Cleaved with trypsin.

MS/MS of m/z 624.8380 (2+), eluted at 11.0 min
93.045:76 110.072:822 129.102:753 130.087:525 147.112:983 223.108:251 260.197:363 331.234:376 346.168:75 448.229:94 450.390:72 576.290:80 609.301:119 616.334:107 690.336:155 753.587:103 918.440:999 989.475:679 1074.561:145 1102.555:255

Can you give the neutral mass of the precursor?
(m/z − 1.00728) × 2 = 1247.661 Da.

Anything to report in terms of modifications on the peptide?
None to report.

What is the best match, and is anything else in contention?
RYQQGGIDALK
ID confidence: 99%

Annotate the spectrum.
129.102: y1-H2O+ | 130.087: y1-NH3+ | 147.112: y1+ | 260.197: y2+ | 331.234: y3+ | 448.229: b3+ | 576.290: b4+ | 690.336: b6+ | 918.440: b8+ | 989.475: b9+ | 1074.561: y10-H2O+ | 1102.555: b10+

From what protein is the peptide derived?
Helix-turn-helix domain-containing protein (DB721_00995, A0A1W0VM24, Helicobacter pylori), residues 140 to 150 (other genes whose proteins hold it: 35).

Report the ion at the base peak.
At m/z 918.440 the ion is b8+, which denotes the first 8 residues (RYQQGGID), charge 1+.

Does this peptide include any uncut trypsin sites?
1; cleavage was missed after R1.

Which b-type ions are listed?
b3, b4, b6, b8, b9 and b10.